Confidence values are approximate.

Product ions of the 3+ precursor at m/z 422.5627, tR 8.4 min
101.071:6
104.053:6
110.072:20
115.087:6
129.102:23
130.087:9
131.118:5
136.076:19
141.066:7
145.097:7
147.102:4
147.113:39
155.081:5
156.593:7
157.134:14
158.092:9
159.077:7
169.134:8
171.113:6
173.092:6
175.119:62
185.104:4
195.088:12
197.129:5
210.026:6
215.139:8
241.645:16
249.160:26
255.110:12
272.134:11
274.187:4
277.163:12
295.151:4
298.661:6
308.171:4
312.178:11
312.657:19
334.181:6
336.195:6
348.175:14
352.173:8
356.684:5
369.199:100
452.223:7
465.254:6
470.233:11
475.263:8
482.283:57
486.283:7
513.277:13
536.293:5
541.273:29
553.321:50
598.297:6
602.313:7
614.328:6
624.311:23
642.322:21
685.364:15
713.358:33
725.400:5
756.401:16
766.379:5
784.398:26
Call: DRPTATAALGHR (confidence 99%)
Molecular formula: C52H88N20O17; Error: +2.1 ppm; Share of listed intensity explained: 73%; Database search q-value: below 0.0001
Peak assignments:
101.071:6 = unassigned
104.053:6 = unassigned
110.072:20 = H immonium
115.087:6 = unassigned
129.102:23 = unassigned
130.087:9 = unassigned
131.118:5 = unassigned
136.076:19 = unassigned
141.066:7 = unassigned
145.097:7 = TA-28 internal
147.102:4 = unassigned
147.113:39 = unassigned
155.081:5 = TA-18 internal
156.593:7 = y2^2
157.134:14 = unassigned
158.092:9 = y1-17
159.077:7 = unassigned
169.134:8 = unassigned
171.113:6 = LG internal
173.092:6 = TA internal
175.119:62 = y1
185.104:4 = y3^2
195.088:12 = GH internal
197.129:5 = unassigned
210.026:6 = unassigned
215.139:8 = unassigned
241.645:16 = y4^2
249.160:26 = unassigned
255.110:12 = b2-17
272.134:11 = b2
274.187:4 = unassigned
277.163:12 = y5^2
295.151:4 = y2-17
298.661:6 = unassigned
308.171:4 = LGH internal
312.178:11 = y2
312.657:19 = b6-18^2
334.181:6 = unassigned
336.195:6 = unassigned
348.175:14 = b7-18^2
352.173:8 = y3-17
356.684:5 = unassigned
369.199:100 = y3
452.223:7 = b4-18
465.254:6 = y4-17
470.233:11 = b4
475.263:8 = unassigned
482.283:57 = y4
486.283:7 = unassigned
513.277:13 = a5
536.293:5 = y5-17
541.273:29 = b5
553.321:50 = y5
598.297:6 = unassigned
602.313:7 = unassigned
614.328:6 = a6
624.311:23 = b6-18
642.322:21 = b6
685.364:15 = a7
713.358:33 = b7
725.400:5 = y7
756.401:16 = a8
766.379:5 = b8-18
784.398:26 = b8

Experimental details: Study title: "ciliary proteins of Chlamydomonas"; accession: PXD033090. Taxon: Chlamydomonas reinhardtii. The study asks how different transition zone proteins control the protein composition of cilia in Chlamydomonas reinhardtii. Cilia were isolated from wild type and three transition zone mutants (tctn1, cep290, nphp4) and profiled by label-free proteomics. Experimental condition: strain: 21gr (CC-1690, mt+); genotype: wild type; material: cilia. The protease here was trypsin. Instrument used: Q Exactive HF. Fragmentation used: HCD.